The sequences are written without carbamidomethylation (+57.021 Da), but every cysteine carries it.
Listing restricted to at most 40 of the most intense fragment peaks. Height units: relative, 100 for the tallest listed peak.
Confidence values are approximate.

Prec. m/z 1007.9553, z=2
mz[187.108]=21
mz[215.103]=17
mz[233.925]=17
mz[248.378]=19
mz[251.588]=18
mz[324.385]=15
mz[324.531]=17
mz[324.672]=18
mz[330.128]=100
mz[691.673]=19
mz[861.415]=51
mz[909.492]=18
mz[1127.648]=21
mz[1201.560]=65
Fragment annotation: 861.42 [y7] | 1201.56 [y10] | 215.10 [b2] | 330.13 [b3] | 187.11 [a2]
Rank 1: DVDVEAANPENPETNICK
How sure: 60%
Could also be: n/a

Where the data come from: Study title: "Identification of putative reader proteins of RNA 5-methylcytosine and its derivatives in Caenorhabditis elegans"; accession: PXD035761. Sample: Caenorhabditis elegans. Experimental condition: material: whole worm lysate, RNA bait pulldown; time: gravid adult; medium: NGM plates with E. coli HB101. Proteolysis was carried out with trypsin. Source instrument: Q Exactive. Peaks come from MaxQuant's processed lists, in which most multiply charged fragments are given as 1+.